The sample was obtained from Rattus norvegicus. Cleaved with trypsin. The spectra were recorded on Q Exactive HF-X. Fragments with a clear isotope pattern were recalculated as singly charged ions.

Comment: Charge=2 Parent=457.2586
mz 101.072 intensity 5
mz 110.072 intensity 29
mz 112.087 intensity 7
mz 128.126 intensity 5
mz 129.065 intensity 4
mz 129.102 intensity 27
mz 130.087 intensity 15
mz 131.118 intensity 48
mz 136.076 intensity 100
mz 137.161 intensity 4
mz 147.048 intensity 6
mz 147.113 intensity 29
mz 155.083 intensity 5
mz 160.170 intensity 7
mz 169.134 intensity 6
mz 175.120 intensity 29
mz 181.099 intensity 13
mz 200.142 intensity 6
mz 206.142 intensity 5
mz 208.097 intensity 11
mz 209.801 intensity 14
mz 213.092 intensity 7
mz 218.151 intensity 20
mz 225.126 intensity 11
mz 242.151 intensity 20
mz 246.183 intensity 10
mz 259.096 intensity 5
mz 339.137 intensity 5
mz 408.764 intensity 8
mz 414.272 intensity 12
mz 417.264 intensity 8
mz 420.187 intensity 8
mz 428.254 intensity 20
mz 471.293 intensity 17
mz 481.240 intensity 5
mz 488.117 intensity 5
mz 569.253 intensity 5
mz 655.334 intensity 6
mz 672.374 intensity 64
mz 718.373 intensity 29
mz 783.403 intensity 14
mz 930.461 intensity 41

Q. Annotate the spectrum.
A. y7 at 672.374; y1 at 147.113; y1-H2O at 129.102; b2 at 242.151; y2 at 218.151; y5 at 471.293; y1-NH3 at 130.087; y8-NH3 at 783.403; y4 at 414.272; b2-NH3 at 225.126; y2-H2O at 200.142; immonium Q at 101.072

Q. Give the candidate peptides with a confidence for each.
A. LQSNGPVAK (0.99)

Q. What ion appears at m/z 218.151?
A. The signal at m/z 218.151 corresponds to y2, namely the last 2 residues (AK), charge 1+.

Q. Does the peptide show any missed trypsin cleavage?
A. No missed cleavages.

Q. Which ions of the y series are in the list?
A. y1, y2, y4, y5 and y7.